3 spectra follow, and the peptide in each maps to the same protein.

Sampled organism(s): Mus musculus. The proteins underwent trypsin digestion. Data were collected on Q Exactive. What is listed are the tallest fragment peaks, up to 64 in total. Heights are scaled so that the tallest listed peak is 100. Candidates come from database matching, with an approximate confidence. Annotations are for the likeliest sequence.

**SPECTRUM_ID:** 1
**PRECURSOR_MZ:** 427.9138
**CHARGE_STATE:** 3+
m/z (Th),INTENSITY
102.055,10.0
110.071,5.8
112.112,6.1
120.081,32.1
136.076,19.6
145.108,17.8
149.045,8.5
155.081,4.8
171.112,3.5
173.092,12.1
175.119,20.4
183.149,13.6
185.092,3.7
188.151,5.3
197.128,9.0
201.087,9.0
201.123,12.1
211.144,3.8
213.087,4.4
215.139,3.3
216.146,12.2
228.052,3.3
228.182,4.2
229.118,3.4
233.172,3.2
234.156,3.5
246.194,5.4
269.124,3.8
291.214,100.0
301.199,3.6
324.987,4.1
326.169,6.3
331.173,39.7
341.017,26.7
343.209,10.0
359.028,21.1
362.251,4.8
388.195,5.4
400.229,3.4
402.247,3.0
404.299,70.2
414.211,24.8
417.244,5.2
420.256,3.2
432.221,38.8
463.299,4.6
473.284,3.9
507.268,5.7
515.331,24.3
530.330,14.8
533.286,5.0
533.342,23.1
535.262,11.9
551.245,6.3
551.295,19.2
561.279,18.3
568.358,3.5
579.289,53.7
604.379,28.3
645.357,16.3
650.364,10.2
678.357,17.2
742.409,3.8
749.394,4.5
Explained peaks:
mz,ion
291.214,y1
404.299,y2
533.342,y3
604.379,y4
216.146,b1
331.173,b2
432.221,b3
579.289,b4
678.357,b5
749.394,b6
515.331,y3-H2O
417.244,y6-NH3²⁺
414.211,b3-H2O
561.279,b4-H2O
188.151,a1
551.295,a4
650.364,a5
171.112,int VA
173.092,int AE-CO
201.087,int AE
102.055,imm. E
120.081,imm. F
145.108,cleaved tag
Candidate peptides:
* [+144.1021]-AN[+0.9840]TFVAELK[+144.1021] (confidence 99%)

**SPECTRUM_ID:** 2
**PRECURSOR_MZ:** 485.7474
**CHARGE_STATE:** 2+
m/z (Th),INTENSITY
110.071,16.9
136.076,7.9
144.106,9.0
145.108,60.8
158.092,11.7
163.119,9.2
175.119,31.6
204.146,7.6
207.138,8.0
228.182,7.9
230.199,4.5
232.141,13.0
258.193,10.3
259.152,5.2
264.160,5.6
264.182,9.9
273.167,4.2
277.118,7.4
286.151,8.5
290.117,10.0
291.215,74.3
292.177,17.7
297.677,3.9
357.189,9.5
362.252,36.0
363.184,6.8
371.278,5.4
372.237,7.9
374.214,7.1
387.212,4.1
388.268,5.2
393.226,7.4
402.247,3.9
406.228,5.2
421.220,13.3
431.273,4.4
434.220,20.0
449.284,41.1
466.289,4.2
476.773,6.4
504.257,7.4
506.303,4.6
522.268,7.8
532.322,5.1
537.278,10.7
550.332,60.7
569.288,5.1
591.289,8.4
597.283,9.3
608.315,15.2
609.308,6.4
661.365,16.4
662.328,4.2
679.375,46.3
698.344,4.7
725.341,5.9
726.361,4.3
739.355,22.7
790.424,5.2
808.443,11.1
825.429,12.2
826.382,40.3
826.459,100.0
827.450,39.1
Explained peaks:
mz,ion
175.119,y1
374.214,y4
537.278,y5
608.315,y6
739.355,y7
232.141,b1
363.184,b2
434.220,b3
597.283,b4
725.341,b6
158.092,y1-NH3
286.151,y3-NH3
357.189,y4-NH3
591.289,y6-NH3
204.146,a1
406.228,a3
569.288,a4
136.076,imm. Y
145.108,cleaved tag
Candidate peptides:
* [+144.1021]-SMAYAGAR (confidence 99%)

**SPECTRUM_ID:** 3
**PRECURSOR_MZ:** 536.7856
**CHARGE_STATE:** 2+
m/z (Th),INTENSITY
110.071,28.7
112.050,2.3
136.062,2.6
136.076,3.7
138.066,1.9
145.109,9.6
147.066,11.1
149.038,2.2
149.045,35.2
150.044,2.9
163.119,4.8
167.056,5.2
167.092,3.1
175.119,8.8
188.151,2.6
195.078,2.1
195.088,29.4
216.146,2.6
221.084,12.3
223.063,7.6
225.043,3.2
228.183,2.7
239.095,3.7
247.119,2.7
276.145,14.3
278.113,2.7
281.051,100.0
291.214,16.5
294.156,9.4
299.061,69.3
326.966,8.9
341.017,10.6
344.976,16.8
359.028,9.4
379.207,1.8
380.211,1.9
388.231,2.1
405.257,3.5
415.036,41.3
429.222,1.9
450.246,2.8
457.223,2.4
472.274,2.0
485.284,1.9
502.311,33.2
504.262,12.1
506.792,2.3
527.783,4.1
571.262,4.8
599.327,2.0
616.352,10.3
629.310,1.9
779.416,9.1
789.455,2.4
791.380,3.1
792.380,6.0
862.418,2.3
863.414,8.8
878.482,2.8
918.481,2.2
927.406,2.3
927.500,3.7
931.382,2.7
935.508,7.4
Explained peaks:
mz,ion
291.214,y1
405.257,y2
502.311,y3
616.352,y4
779.416,y5
878.482,y6
935.508,y7
195.088,b2
294.156,b3
457.223,b4
571.262,b5
388.231,y2-NH3
485.284,y3-NH3
599.327,y4-NH3
918.481,y7-NH3
276.145,b3-H2O
167.092,a2
429.222,a4
527.783,precursor-H2O²⁺
110.071,imm. H
136.076,imm. Y
145.109,cleaved tag
Candidate peptides:
* HGVYNPNK[+144.1021] (confidence 99%)

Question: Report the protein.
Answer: Malate dehydrogenase, mitochondrial (Mdh2, P08249).

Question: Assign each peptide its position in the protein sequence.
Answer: HGVYNPNK (158-165), ANTFVAELK (177-185), SMAYAGAR (250-257).

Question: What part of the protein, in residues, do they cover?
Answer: 7% coverage, from 25 of 338 residues.